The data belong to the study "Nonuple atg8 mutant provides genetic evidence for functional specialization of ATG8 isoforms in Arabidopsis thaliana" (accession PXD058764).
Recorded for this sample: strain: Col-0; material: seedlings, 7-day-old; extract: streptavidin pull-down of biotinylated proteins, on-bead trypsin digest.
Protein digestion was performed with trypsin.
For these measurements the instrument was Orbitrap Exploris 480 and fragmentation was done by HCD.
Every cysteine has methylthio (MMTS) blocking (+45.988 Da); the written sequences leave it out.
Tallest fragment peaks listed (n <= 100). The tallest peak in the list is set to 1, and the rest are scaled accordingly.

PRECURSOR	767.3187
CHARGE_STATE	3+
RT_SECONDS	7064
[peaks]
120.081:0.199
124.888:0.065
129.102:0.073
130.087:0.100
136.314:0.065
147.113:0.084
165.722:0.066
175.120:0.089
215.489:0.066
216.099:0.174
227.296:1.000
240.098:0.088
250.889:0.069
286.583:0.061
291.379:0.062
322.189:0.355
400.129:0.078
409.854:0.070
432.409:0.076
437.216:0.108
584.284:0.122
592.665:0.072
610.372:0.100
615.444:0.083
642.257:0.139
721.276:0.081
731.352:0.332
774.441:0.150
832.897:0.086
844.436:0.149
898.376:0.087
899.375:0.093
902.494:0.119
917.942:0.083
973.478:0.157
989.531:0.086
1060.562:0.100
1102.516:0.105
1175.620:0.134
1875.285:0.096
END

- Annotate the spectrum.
  175.120 = y1; 322.189 = y2; 437.216 = y3; 584.284 = y4; 731.352 = y5; 844.436 = y6; 973.478 = y7; 1102.516 = y8; 216.099 = b2; 721.276 = b7; 120.081 = F immonium

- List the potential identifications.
  SQMTDSASSGDMEEIFFDFR
Confidence: near certain, 99%
Lower-ranked matches: none found

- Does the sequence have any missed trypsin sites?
  No site was missed.

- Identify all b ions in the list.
  b2 and b7.

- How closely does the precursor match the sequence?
  The m/z calculates to 767.3209, so the error is -2.9 ppm.